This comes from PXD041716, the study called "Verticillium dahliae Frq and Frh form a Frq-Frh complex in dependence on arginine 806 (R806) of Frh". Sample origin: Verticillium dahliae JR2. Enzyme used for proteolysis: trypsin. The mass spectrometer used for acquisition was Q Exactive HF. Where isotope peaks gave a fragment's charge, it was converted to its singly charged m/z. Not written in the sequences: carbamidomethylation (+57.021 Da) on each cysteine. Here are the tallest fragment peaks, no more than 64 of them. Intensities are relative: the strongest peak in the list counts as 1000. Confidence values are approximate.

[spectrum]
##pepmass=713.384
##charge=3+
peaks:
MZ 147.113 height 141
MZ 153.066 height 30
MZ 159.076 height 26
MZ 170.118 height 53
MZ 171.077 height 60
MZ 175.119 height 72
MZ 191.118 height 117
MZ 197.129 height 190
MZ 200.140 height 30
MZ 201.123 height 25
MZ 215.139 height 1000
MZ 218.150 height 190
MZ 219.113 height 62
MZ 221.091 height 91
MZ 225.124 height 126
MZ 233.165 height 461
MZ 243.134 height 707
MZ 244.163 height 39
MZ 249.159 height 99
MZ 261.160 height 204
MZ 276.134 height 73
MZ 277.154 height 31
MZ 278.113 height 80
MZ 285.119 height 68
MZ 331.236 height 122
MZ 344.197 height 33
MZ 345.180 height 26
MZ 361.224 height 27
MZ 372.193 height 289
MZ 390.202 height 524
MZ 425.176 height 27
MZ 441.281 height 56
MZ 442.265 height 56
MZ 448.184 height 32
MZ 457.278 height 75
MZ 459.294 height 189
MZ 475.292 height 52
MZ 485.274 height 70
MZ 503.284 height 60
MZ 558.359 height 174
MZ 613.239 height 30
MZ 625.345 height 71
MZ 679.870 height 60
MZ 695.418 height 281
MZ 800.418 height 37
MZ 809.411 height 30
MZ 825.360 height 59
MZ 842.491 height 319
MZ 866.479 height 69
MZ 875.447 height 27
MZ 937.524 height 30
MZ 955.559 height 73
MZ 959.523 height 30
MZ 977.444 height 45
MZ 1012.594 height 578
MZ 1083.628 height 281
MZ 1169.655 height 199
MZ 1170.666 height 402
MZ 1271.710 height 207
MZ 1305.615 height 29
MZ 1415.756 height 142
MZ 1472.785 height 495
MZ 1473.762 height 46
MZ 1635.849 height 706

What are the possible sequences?
EIFIYGGSTSAGLFHVQLAK, probability 99%

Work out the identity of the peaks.
147.113 → y1
218.150 → y2
331.236 → y3
459.294 → y4
558.359 → y5
695.418 → y6
842.491 → y7
955.559 → y8
1012.594 → y9
1083.628 → y10
1170.666 → y11
1271.710 → y12
679.870 → y13++
1415.756 → y14
1472.785 → y15
1635.849 → y16
243.134 → b2
390.202 → b3
503.284 → b4
200.140 → y2-H2O
201.123 → y2-NH3
441.281 → y4-H2O
442.265 → y4-NH3
809.411 → y16-H2O++
225.124 → b2-H2O
372.193 → b3-H2O
485.274 → b4-H2O
215.139 → a2
475.292 → a4
159.076 → SA internal
221.091 → YG internal
233.165 → IF-CO internal
249.159 → IY-CO internal
261.160 → IF internal
277.154 → IY internal
278.113 → YGG internal